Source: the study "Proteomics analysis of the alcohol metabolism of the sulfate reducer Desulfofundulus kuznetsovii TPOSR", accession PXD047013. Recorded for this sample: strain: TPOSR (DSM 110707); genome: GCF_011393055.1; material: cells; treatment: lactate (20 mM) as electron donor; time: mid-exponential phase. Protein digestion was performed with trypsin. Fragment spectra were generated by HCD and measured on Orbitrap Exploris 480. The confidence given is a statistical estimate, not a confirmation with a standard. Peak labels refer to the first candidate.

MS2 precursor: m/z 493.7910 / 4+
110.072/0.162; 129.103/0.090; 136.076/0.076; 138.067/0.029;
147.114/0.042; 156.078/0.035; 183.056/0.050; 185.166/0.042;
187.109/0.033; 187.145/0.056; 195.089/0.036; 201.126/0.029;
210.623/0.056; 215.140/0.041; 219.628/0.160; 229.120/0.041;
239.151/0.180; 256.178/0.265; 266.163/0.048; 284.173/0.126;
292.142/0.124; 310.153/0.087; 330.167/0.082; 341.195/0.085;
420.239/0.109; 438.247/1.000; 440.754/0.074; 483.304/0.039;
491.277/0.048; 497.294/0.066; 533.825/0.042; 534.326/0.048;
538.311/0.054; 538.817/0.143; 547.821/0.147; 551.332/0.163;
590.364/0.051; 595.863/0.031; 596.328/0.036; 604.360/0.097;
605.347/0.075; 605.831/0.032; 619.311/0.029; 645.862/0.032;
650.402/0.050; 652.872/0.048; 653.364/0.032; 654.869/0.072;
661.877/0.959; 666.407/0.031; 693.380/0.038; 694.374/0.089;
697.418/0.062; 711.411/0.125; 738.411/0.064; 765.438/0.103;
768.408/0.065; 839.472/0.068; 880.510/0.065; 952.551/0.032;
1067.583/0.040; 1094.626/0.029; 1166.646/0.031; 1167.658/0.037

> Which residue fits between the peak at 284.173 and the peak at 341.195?
For a gap of 57.022, the match is glycine (G), with residue mass 57.021.

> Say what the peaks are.
147.114,y1
284.173,y2
341.195,y3
438.247,y4
219.628,y4 2+
551.332,y5
650.402,y6
256.178,b2
538.311,b5
666.407,b6
880.510,b8
440.754,b8 2+
497.294,b9 2+
1094.626,b10
547.821,b10 2+
604.360,b11 2+
661.877,b12 2+
711.411,b13 2+
129.103,y1-H2O
266.163,y2-H2O
420.239,y4-H2O
239.151,b2-NH3
538.817,b10-H2O 2+
652.872,b12-H2O 2+
653.364,b12-NH3 2+
187.145,internal IT-CO
195.089,internal GH
201.126,internal DI-CO
215.140,internal IT
229.120,internal DI
292.142,internal PGH
330.167,internal DIT
110.072,H immonium

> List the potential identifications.
VRPGQKVDITLDVLPGHK [secure, 99%]

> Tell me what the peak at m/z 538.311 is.
The peak at m/z 538.311 is assigned to b5, which represents the first 5 residues (VRPGQ), charge 1+.

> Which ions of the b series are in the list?
b2, b5, b6, b8, b9, b10, b11, b12 and b13.

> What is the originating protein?
Biotin-lipoyl like (SAMN02745219_02167, A0A1M6I130, Desulfofundulus thermosubterraneus), residues 139 to 156.

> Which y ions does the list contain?
y1, y2, y3, y4, y5 and y6.